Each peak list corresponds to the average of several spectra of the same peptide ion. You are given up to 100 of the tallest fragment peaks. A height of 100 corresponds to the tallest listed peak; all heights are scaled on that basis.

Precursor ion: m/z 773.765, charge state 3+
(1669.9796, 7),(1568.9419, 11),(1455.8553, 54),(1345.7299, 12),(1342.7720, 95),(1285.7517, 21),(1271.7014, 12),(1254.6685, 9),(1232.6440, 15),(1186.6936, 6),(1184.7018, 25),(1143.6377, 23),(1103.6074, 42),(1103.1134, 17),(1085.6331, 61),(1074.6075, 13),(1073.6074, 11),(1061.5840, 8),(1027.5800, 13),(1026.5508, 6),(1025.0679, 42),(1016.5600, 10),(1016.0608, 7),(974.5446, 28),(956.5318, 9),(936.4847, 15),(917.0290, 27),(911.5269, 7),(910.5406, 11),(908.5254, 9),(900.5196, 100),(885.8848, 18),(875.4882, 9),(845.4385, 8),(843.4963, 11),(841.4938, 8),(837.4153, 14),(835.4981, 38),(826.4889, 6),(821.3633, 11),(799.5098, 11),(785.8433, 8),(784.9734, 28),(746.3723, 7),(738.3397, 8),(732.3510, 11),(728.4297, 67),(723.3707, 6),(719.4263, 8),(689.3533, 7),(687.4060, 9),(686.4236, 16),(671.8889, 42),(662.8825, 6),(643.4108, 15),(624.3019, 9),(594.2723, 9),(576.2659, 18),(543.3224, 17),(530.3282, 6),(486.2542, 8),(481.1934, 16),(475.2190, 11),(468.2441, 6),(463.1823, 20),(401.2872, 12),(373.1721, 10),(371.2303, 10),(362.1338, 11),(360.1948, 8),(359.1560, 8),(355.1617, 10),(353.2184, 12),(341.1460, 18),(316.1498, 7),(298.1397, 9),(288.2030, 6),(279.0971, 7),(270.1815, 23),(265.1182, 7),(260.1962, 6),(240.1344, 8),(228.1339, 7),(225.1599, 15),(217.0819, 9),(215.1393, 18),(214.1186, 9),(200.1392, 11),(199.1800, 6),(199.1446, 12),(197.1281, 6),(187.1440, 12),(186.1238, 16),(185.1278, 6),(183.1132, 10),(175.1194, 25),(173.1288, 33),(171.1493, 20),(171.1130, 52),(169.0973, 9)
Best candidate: IGVTDYTILGTVK(cm)GAELELLR
Certainty: 99%
Modifications: carboxymethylation on K13
Calculated monoisotopic mass: 2318.2733 Da
Matched intensity: 25%
Protein: Isoleucine--tRNA ligase (ileS, P00956)
Protein positions: 285-305
Protein's organism: Escherichia coli
Order not fixed by the main ion series: Y6-K13, A15-E16
Identified fragments:
| m/z | ion |
|---|---|
| 171.11 | b2 |
| 175.12 | y1 |
| 270.18 | b3 |
| 288.20 | y2 |
| 298.14 | internal VTD-H2O |
| 316.15 | internal VTD |
| 353.22 | b4-H2O |
| 371.23 | b4 |
| 373.17 | internal GVTD |
| 401.29 | y3 |
| 468.24 | b5-H2O |
| 481.19 | internal TDYT |
| 486.25 | b5 |
| 530.33 | y4 |
| 643.41 | y5 |
| 732.35 | b7-H2O |
| 843.50 | y7 |
| 845.44 | b8-H2O |
| 900.52 | y8 |
| 908.53 | y16-H2O 2+ |
| 1016.56 | b19 2+ |
| 1103.61 | y20 2+ |

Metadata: Sample organism: Escherichia coli. The method of fragmentation was HCD.